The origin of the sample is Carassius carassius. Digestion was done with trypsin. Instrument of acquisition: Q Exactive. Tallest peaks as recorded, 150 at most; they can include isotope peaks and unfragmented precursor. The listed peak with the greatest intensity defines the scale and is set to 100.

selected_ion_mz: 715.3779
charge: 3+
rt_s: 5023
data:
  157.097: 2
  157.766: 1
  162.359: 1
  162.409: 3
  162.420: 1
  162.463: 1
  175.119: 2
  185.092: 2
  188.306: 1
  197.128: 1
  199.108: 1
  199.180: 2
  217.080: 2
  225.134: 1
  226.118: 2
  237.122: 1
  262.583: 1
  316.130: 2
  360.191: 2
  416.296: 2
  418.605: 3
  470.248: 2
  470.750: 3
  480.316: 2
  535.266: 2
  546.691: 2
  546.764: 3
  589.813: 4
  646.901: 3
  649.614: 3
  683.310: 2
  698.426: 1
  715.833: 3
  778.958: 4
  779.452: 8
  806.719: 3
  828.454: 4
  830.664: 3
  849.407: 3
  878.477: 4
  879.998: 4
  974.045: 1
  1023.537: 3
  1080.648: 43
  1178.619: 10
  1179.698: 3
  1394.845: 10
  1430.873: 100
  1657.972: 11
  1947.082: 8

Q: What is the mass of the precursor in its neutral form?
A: 2143.112 Da, the result of (m/z minus 1.00728) times 3.

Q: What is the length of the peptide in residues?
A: A total of 18 residues.

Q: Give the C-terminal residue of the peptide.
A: Residue: arginine (R).

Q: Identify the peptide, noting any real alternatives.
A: VGMTTYTIVPQKS(+79.97)LEKLR
Match confidence: 99%

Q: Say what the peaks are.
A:
  1080.648 y9-H3PO4
  1657.972 y14-H3PO4
  1178.619 y9
  1947.082 y17-H3PO4
  879.998 y15-H3PO4 2+
  589.813 y9 2+
  878.477 y14 2+
  778.958 y13-H3PO4 2+
  1179.698 y10-H3PO4
  849.407 b8-H2O
  646.901 y11-H3PO4 2+
  175.119 y1
  416.296 y3
  157.097 b2
  974.045 y17-H3PO4 2+